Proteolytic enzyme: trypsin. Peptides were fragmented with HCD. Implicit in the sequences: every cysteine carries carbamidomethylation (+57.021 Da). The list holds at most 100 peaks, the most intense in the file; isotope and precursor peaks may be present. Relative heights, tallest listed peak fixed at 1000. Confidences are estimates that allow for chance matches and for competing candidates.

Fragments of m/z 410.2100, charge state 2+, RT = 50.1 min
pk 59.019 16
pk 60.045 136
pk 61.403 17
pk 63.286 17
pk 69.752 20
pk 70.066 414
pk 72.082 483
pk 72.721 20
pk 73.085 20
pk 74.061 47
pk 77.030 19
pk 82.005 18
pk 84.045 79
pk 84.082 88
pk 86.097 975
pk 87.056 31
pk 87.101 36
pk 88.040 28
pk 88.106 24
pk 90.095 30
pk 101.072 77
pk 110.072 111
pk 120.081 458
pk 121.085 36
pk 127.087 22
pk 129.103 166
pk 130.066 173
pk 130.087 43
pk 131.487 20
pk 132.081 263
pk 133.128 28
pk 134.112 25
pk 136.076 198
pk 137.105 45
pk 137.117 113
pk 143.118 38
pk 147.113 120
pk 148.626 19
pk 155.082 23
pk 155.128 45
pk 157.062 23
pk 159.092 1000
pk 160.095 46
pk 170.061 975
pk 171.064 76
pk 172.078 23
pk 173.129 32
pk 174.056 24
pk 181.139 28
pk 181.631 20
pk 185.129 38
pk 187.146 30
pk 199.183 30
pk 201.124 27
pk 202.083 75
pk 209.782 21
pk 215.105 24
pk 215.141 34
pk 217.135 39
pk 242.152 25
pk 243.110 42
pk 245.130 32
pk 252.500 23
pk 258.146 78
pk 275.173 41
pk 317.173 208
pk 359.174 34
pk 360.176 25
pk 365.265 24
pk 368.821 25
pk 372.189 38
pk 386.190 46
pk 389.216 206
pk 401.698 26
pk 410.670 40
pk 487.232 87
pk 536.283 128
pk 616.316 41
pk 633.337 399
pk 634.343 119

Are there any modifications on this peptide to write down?
No, nothing to report.

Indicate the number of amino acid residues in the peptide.
Residue count: 6.

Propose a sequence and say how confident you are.
WPFNQK
Posterior probability: 99%

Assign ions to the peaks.
70.066 → imm P
84.045 → imm Q-NH3
84.082 → imm K-NH3
87.056 → imm N
101.072 → imm Q
120.081 → imm F
121.085 → imm F M+1
129.103 → y1-H2O
130.087 → y1-NH3
147.113 → y1
159.092 → imm W
160.095 → imm W M+1
258.146 → y2-NH3
275.173 → y2
317.173 → y5++
359.174 → int. PFN
372.189 → y3-NH3
389.216 → y3
401.698 → parent-NH3++
487.232 → int. PFNQ
536.283 → y4
616.316 → y5-NH3
633.337 → y5
634.343 → y5 M+1

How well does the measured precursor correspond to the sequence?
The calculated m/z comes out at 410.2110, for an error of -2.5 ppm.

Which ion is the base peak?
The ion observed at m/z 159.092 is imm W. It represents the immonium ion of tryptophan.

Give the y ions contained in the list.
y1, y2, y3, y4 and y5.

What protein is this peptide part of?
TNF receptor-associated factor 2 (TRAF2, Q12933), residues 424 to 429.